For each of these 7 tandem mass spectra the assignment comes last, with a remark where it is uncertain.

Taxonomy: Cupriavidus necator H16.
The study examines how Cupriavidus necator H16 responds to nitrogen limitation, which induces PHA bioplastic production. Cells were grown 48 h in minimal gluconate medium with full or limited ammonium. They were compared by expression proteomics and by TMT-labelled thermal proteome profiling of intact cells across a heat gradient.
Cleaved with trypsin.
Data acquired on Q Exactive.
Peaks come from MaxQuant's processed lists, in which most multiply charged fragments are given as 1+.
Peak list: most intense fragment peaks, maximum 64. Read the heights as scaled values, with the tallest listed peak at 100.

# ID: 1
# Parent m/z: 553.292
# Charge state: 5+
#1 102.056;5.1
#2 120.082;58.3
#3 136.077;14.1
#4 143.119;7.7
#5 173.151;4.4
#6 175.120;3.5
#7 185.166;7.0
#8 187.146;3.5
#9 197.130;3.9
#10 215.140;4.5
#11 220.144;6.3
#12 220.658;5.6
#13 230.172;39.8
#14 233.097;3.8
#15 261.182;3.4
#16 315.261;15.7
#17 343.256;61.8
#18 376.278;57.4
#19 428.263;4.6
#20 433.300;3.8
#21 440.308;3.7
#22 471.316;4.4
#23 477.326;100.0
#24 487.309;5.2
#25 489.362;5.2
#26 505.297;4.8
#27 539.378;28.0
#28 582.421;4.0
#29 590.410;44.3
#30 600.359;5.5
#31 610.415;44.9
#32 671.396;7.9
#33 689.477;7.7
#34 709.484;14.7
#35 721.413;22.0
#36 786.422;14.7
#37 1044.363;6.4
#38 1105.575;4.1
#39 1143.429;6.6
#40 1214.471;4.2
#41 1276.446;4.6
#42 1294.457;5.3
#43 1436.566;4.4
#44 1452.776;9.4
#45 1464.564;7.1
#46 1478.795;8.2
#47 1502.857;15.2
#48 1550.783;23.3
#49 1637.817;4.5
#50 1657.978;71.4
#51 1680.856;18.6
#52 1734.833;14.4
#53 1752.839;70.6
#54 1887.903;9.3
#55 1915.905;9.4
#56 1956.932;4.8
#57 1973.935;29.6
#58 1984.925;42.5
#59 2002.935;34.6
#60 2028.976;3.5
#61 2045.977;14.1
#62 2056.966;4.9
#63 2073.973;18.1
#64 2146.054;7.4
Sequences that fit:
#1 [+229.1629]-IPVAVFEGINAGDSDYSAVITK[+229.1629] and a calcium ion in place of two protons (+37.947 Da), position not fixed by the fragments | 90%
Source protein: ABC-type transporter, periplasmic component: HAAT family (livK1, Q0K8G3) | Taxon: Cupriavidus necator
Peak identities:
* 376.278 = y1+
* 477.326 = y2+
* 590.410 = y3+
* 689.477 = y4+
* 343.256 = b1+
* 440.308 = b2+
* 539.378 = b3+
* 610.415 = b4+
* 709.484 = b5+
* 1550.783 = b13+
* 1637.817 = b14+
* 1752.839 = b15+
* 1915.905 = b16+
* 2002.935 = b17+
* 2073.973 = b18+
* 1734.833 = b15-H2O+
* 1984.925 = b17-H2O+
* 315.261 = a1+
* 582.421 = a4+
* 1887.903 = a16+
* 2045.977 = a18+
* 187.146 = int(IT-CO)
* 197.130 = int(PV)
* 215.140 = int(IT)
* 120.082 = imm F
* 136.077 = imm Y
* 230.172 = intact tag

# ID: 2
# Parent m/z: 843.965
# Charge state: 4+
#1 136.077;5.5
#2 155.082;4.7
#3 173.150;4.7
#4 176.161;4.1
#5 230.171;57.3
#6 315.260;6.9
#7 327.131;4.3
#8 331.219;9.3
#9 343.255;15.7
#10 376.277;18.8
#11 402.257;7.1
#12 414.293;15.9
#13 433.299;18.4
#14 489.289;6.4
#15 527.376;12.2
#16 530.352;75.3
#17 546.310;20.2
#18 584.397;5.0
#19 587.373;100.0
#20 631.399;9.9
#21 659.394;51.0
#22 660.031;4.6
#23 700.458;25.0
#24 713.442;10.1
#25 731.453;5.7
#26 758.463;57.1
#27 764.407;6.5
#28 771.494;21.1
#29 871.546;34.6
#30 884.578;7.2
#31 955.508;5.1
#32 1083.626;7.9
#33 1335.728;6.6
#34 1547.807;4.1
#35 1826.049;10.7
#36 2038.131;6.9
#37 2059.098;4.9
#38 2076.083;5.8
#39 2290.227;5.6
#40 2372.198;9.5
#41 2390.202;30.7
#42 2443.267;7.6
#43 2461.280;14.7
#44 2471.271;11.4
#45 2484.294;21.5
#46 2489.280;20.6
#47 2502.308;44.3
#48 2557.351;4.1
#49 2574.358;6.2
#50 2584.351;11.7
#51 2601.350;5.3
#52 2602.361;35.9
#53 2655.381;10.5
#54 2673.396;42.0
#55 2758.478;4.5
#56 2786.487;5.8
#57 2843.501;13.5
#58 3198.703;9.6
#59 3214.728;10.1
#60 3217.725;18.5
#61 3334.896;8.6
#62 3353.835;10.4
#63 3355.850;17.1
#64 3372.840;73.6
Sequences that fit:
#1 [+229.1629]-TASGIVIPDNAAEK[+229.1629]PDQGEVLAIGPGK[+229.1629] with a potassium ion in place of a proton (+37.956 Da); the site is not settled | 90%
Source protein: Co-chaperonin GroES (groES, Q0KDR8) | Taxon: Cupriavidus necator
Peak identities:
* 376.277 = y1+
* 433.299 = y2+
* 530.352 = y3+
* 587.373 = y4+
* 700.458 = y5+
* 771.494 = y6+
* 884.578 = y7+
* 1547.807 = y13+
* 2290.227 = y18+
* 2502.308 = y20+
* 331.219 = b1+
* 402.257 = b2+
* 489.289 = b3+
* 546.310 = b4+
* 659.394 = b5+
* 758.463 = b6+
* 871.546 = b7+
* 1083.626 = b9+
* 1826.049 = b14+
* 2076.083 = b16+
* 2390.202 = b19+
* 2489.280 = b20+
* 2602.361 = b21+
* 2673.396 = b22+
* 2786.487 = b23+
* 2843.501 = b24+
* 2484.294 = y20-H2O+
* 2372.198 = b19-H2O+
* 2471.271 = b20-H2O+
* 2584.351 = b21-H2O+
* 2655.381 = b22-H2O+
* 631.399 = a5+
* 2461.280 = a20+
* 2574.358 = a21+
* 2758.478 = a23+
* 3372.840 = precursor+
* 155.082 = int(GP)
* 327.131 = int(PDN)
* 230.171 = intact tag

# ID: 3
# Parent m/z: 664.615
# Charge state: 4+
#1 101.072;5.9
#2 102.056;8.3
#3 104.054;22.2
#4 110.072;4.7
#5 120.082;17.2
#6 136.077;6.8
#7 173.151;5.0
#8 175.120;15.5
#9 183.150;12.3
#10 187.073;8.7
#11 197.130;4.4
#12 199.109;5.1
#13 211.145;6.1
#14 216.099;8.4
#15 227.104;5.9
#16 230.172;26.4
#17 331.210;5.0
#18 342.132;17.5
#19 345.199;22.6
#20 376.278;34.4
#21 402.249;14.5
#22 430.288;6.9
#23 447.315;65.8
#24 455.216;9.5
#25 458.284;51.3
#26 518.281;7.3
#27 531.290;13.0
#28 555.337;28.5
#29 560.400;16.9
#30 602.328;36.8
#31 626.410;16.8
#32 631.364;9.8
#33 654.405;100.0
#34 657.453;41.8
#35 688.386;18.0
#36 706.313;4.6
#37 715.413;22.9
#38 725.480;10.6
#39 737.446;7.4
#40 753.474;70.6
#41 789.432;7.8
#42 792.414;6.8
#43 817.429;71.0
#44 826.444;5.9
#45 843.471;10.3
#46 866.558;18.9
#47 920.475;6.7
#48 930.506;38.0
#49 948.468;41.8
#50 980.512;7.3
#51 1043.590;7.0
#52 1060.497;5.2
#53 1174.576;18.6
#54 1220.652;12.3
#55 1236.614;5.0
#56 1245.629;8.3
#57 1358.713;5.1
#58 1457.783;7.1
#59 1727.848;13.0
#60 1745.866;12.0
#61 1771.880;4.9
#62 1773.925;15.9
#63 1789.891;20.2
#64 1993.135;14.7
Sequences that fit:
#1 [+229.1629]-DLPVVLPEDLVPDGTGNPLAK[+229.1629] with a potassium ion in place of a proton (+37.956 Da); the site is not settled | 90%
Source protein: Leucine--tRNA ligase (leuS, Q0K707) | Taxon: Cupriavidus necator
Peak identities:
* 376.278 = y1+
* 447.315 = y2+
* 560.400 = y3+
* 657.453 = y4+
* 1789.891 = y15+
* 345.199 = b1+
* 458.284 = b2+
* 555.337 = b3+
* 654.405 = b4+
* 753.474 = b5+
* 866.558 = b6+
* 1245.629 = b9+
* 1358.713 = b10+
* 1457.783 = b11+
* 1771.880 = y15-H2O+
* 430.288 = a2+
* 626.410 = a4+
* 725.480 = a5+
* 183.150 = int(LP-CO)
* 197.130 = int(PV)
* 211.145 = int(LP)
* 216.099 = int(GTG)
* 230.172 = intact tag

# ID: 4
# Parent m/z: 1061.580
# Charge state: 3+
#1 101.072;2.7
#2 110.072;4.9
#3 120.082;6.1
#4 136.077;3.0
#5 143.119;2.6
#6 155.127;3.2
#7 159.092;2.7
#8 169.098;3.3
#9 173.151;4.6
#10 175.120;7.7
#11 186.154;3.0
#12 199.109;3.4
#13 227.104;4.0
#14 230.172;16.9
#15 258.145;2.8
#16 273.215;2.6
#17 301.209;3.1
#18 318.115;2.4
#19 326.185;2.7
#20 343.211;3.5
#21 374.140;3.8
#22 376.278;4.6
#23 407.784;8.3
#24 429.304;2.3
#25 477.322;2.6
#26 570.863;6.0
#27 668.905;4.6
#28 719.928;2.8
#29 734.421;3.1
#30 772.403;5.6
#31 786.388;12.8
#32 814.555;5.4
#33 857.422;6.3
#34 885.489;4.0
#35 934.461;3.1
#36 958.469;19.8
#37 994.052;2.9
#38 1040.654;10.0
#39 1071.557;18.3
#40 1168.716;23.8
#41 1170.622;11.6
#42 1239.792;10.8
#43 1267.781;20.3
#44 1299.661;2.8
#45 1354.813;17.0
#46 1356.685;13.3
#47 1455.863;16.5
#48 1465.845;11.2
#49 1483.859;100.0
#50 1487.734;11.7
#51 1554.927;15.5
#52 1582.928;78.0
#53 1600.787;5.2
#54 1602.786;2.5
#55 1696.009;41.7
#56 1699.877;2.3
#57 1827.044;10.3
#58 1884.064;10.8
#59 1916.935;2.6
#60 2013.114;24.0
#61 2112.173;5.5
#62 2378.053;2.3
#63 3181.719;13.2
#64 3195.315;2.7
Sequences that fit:
#1 [+229.1629]-AGVK[+229.1629]PEQVSEVIMGQ[+0.9840]VLTAGSGQNPAR | 99%
Bond coverage: 18 of 26 | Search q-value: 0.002 | Source protein: Acetyl-CoA acetyltransferase (phaA, P14611) | Taxon: Cupriavidus necator
Peak identities:
* 175.120 = y1+
* 343.211 = y3+
* 786.388 = y8+
* 857.422 = y9+
* 958.469 = y10+
* 1071.557 = y11+
* 1170.622 = y12+
* 1299.661 = y13+
* 1356.685 = y14+
* 1487.734 = y15+
* 1600.787 = y16+
* 1699.877 = y17+
* 301.209 = b1+
* 814.555 = b4+
* 407.784 = b4++
* 1040.654 = b6+
* 1168.716 = b7+
* 1267.781 = b8+
* 1354.813 = b9+
* 1483.859 = b10+
* 1582.928 = b11+
* 1696.009 = b12+
* 1827.044 = b13+
* 1884.064 = b14+
* 2013.114 = b15+
* 2112.173 = b16+
* 326.185 = y3-NH3+
* 668.905 = b9-H2O++
* 1465.845 = b10-H2O+
* 273.215 = a1+
* 429.304 = a3+
* 1239.792 = a8+
* 1455.863 = a10+
* 1554.927 = a11+
* 169.098 = int(PA)
* 199.109 = int(PE-CO)
* 227.104 = int(PE)
* 318.115 = int(MGQ[+0.9840])
* 101.072 = imm Q
* 230.172 = intact tag

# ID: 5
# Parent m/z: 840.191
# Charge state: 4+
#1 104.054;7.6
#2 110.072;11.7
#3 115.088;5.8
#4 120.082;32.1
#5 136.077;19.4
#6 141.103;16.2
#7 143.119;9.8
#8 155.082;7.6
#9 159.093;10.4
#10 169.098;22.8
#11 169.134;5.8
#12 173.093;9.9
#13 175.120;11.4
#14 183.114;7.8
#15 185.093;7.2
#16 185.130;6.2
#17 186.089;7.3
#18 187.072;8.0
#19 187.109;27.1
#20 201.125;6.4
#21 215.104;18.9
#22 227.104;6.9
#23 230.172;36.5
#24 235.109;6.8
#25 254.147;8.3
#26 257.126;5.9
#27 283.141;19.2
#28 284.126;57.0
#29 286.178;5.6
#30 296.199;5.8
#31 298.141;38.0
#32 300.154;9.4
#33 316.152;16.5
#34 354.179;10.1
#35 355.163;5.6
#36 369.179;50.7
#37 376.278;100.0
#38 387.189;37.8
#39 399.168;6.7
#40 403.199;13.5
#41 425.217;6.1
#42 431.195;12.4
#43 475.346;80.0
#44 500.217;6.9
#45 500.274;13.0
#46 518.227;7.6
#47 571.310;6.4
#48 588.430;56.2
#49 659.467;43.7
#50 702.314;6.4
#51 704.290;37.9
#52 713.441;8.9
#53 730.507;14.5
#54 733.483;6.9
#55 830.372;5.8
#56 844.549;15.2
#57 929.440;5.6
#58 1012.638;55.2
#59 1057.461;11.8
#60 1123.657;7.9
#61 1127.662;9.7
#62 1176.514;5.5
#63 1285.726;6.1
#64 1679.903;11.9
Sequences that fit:
#1 DVTAIAGPSSEGMLVTLPADFSADPANAALVK[+229.1629] | 90%
Bond coverage: 14 of 31 | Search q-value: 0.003 | Source protein: ABC-type transporter, periplasmic component: HAAT family (livK1, Q0K8G3) | Taxon: Cupriavidus necator
Peak identities:
* 376.278 = y1+
* 475.346 = y2+
* 588.430 = y3+
* 659.467 = y4+
* 730.507 = y5+
* 844.549 = y6+
* 1012.638 = y8+
* 1127.662 = y9+
* 1285.726 = y11+
* 215.104 = b2+
* 316.152 = b3+
* 387.189 = b4+
* 500.274 = b5+
* 571.310 = b6+
* 298.141 = b3-H2O+
* 369.179 = b4-H2O+
* 187.109 = a2+
* 141.103 = int(PA-CO)
* 155.082 = int(GP)
* 169.098 = int(PA)
* 173.093 = int(TA)
* 183.114 = int(VT-H2O)
* 185.093 = int(PS)
* 185.130 = int(AI)
* 186.089 = int(AN)
* 187.072 = int(EG)
* 201.125 = int(VT)
* 235.109 = int(FS)
* 257.126 = int(ANA)
* 283.141 = int(PAN)
* 284.126 = int(PAD)
* 286.178 = int(TAI)
* 354.179 = int(PANA)
* 355.163 = int(ADPA)
* 425.217 = int(PANAA)
* 431.195 = int(EGML)
* 518.227 = int(PADFS)
* 104.054 = imm M
* 120.082 = imm F
* 230.172 = intact tag

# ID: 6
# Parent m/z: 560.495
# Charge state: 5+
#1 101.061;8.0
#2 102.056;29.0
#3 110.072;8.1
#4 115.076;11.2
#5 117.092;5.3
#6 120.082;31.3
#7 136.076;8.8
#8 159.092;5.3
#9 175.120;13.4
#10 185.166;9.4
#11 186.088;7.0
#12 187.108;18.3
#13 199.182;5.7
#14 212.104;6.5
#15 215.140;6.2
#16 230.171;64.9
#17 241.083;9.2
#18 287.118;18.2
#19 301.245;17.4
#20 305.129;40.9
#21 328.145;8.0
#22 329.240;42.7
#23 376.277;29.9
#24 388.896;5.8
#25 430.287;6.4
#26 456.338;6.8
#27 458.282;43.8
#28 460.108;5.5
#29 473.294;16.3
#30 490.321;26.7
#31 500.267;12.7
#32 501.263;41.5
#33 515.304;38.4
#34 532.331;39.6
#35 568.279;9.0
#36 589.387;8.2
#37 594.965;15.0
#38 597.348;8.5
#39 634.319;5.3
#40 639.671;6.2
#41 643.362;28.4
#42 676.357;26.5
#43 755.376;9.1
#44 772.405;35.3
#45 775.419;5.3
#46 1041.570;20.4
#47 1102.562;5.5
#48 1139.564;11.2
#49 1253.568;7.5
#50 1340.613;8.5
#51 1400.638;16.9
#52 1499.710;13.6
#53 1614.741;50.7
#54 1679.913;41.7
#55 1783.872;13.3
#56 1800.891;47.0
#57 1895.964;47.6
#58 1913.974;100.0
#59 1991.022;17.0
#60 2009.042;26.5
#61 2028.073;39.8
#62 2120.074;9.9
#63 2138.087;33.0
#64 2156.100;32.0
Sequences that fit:
#1 [+229.1629]-VEGQELLVMREEDIMAVVNK[+229.1629] with a calcium ion in place of two protons (+37.947 Da); the site is not settled | 90%
Source protein: Co-chaperonin GroES (groES, Q0KDR8) | Taxon: Cupriavidus necator
Peak identities:
* 376.277 = y1+
* 490.321 = y2+
* 589.387 = y3+
* 1800.891 = y13+
* 1913.974 = y14+
* 676.357 = y15+++
* 2156.100 = y16+
* 329.240 = b1+
* 458.282 = b2+
* 515.304 = b3+
* 643.362 = b4+
* 772.405 = b5+
* 473.294 = y2-NH3+
* 1783.872 = y13-NH3+
* 1895.964 = y14-H2O+
* 2009.042 = y15-H2O+
* 2138.087 = y16-H2O+
* 755.376 = b5-NH3+
* 301.245 = a1+
* 430.287 = a2+
* 186.088 = int(GQ)
* 102.056 = imm E
* 230.171 = intact tag

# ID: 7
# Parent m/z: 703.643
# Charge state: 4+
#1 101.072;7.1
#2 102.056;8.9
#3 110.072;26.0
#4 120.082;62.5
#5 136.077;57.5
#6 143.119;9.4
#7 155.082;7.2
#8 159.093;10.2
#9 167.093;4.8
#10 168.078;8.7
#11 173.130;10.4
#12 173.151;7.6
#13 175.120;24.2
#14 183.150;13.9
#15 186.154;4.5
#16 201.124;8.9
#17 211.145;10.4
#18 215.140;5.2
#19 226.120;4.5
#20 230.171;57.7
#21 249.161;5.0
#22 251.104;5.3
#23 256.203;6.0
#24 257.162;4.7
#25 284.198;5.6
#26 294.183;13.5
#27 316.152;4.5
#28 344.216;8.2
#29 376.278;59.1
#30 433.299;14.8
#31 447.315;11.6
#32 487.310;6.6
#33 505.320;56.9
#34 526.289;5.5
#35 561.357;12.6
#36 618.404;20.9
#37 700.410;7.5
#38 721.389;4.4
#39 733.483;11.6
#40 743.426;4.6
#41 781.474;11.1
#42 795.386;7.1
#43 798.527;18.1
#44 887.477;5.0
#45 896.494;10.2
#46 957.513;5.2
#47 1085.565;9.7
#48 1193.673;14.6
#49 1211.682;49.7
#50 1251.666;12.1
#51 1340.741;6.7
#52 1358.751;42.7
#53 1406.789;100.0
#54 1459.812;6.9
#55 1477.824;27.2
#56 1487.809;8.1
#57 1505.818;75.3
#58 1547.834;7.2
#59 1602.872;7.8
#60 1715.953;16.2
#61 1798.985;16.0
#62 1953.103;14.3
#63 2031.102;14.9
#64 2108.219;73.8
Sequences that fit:
#1 [+229.1629]-NPK[+229.1629]P[+15.9949]GQDFFPLTVDYIEK[+229.1629] | 70%
Peak identities:
* 376.278 = y1+
* 505.320 = y2+
* 618.404 = y3+
* 781.474 = y4+
* 896.494 = y5+
* 344.216 = b1+
* 798.527 = b3+
* 1211.682 = b7+
* 1358.751 = b8+
* 1505.818 = b9+
* 1602.872 = b10+
* 1715.953 = b11+
* 2031.102 = b14+
* 487.310 = y2-H2O+
* 1193.673 = b7-H2O+
* 1340.741 = b8-H2O+
* 1487.809 = b9-H2O+
* 1798.985 = b12-H2O+
* 1477.824 = a9+
* 173.130 = int(TV-CO)
* 183.150 = int(PL-CO)
* 201.124 = int(TV)
* 211.145 = int(PL)
* 215.140 = int(LT)
* 316.152 = int(TVD)
* 526.289 = int(PLTVD)
* 101.072 = imm Q
* 102.056 = imm E
* 120.082 = imm F
* 136.077 = imm Y
* 230.171 = intact tag